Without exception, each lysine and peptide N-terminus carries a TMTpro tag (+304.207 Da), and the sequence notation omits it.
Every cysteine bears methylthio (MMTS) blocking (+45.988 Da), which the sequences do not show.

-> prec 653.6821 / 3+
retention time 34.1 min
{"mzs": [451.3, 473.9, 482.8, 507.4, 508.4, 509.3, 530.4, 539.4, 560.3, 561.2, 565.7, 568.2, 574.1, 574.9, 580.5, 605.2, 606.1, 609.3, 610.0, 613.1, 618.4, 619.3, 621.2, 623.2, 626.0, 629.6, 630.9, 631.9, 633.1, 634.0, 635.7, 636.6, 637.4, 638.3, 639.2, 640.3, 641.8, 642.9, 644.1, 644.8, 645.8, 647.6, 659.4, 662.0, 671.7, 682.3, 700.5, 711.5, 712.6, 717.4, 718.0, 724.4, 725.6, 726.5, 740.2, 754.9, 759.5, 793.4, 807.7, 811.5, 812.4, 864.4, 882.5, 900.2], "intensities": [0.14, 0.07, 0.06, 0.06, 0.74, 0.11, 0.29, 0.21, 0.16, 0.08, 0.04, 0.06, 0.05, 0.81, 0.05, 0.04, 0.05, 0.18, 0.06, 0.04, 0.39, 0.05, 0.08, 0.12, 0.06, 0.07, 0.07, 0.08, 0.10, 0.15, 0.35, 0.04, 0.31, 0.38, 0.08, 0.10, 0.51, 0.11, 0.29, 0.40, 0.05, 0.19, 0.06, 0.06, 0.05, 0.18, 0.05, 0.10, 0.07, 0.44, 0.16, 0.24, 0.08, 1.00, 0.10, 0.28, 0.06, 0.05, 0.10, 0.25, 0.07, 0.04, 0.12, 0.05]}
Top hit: HSSSSSSLASSEGK - 0.99
Monoisotopic mass: 1958.0202 Da; Taxon: Homo sapiens
Fragment assignments: b12++ = 726.5 | b9++ = 574.9 | y2 = 508.4 | b12-H2O++ = 717.4 | b10++ = 618.4 | y3 = 637.4 | b8-H2O++ = 530.4 | b13++ = 754.9 | y5 = 811.5 | y4 = 724.4 | b8++ = 539.4 | y1 = 451.3 | y6 = 882.5 | y2 iso1 = 509.3 | y4 iso1 = 725.6 | y5 iso1 = 812.4 | y13++ = 759.5 | b7++ = 482.8

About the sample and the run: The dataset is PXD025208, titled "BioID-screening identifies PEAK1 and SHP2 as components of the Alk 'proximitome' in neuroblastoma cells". The sample was taken from Homo sapiens. Experimental condition: strain: neuroblastoma cell line expressing inducible ALK-BirA*; material: cells; extract: streptavidin pull-down of biotinylated proteins. Cleavage enzyme: trypsin. MS instrument: Orbitrap Fusion Lumos | fragmentation: CID. Fragment masses are of low resolution, good to about 0.5 m/z.